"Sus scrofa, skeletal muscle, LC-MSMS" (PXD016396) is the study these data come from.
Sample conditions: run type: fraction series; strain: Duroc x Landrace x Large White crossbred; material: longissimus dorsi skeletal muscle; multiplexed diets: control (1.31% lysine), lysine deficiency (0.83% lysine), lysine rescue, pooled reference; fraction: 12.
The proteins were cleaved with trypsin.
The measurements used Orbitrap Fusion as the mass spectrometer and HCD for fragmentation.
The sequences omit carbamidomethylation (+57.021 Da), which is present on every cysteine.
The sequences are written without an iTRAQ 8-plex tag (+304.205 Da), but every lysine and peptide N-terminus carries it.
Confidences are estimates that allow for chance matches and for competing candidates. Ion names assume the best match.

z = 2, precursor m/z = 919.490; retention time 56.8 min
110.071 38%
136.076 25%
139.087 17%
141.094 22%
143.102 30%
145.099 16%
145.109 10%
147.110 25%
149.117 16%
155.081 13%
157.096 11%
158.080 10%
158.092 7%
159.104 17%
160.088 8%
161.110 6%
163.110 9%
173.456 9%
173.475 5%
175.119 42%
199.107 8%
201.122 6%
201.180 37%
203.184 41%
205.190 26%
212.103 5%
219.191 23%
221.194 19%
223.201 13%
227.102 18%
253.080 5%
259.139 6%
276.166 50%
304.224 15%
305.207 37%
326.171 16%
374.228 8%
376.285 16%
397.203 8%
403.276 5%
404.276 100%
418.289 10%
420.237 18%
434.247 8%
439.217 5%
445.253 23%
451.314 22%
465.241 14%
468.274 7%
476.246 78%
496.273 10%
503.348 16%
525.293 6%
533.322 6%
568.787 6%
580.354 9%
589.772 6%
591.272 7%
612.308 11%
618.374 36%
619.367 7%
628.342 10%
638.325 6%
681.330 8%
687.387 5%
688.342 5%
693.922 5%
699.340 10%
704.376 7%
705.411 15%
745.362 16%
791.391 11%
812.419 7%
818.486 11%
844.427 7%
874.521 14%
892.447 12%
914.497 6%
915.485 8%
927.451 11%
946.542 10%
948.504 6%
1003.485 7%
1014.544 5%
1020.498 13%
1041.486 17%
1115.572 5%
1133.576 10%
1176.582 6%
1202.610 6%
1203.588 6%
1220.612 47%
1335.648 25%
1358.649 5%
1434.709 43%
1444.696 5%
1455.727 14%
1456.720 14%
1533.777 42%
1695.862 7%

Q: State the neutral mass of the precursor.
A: That works out to 1836.965 Da: (m/z − 1.00728) × 2.

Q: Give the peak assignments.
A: 175.119 [y1], 276.166 [y2], 476.246 [y4], 591.272 [y5], 791.391 [y7], 892.447 [y8], 1020.498 [y9], 1133.576 [y10], 1220.612 [y11], 1335.648 [y12], 1434.709 [y13], 404.276 [b1], 503.348 [b2], 618.374 [b3], 705.411 [b4], 818.486 [b5], 946.542 [b6], 158.092 [y1-NH3], 259.139 [y2-NH3], 1003.485 [y9-NH3], 1115.572 [y10-H2O], 1202.610 [y11-H2O], 1203.588 [y11-NH3], 687.387 [b4-H2O], 376.285 [a1]

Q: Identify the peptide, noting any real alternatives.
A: VVDSLQTSLDAETR (99%)

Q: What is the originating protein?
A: Myosin-7 (MYH7, P79293), residues 1593 to 1606 (shared; other genes: 17).

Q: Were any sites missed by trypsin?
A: No missed cleavages.

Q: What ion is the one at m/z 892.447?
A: The peak at m/z 892.447 belongs to y8, i.e. the last 8 residues (TSLDAETR), charge 1+.